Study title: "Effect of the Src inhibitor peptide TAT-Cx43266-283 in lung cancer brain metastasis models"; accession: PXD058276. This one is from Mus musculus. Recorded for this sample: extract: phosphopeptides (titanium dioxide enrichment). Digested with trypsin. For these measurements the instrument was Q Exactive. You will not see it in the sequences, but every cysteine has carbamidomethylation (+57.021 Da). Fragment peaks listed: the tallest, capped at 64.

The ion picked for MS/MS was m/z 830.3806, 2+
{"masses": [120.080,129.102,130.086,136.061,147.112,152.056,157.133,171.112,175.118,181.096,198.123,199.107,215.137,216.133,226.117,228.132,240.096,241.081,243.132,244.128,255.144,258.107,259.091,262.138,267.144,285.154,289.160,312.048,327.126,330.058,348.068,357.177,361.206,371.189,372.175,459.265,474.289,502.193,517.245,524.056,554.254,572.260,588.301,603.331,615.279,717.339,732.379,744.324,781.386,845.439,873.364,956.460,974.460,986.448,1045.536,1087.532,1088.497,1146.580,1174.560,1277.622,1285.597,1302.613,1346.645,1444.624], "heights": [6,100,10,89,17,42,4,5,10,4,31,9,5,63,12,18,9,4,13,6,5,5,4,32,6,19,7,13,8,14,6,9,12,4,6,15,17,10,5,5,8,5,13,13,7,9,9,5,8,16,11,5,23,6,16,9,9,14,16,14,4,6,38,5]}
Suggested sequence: SKS(+79.97)MTAELEELVDK (99%)
Chemical formula: C66H115N16O29PS
Monoisotopic mass: 1658.7474 Da
Intensity explained: 49%
Precursor neutral mass: 1658.747 Da
Peaks accounted for: 147.112 (y1), 262.138 (y2), 361.206 (y3), 474.289 (y4), 603.331 (y5), 732.379 (y6), 1045.536 (y9), 1146.580 (y10), 1277.622 (y11), 1444.624 (y12), 216.133 (b2), 129.102 (y1-H2O), 130.086 (y1-NH3), 244.128 (y2-H2O), 1346.645 (y12-H3PO4), 198.123 (b2-H2O), 199.107 (b2-NH3), 285.154 (b3-H3PO4), 517.245 (b5-H3PO4), 1088.497 (b10-H3PO4), 781.386 (prec-H3PO4 2+), 372.175 (ELE internal)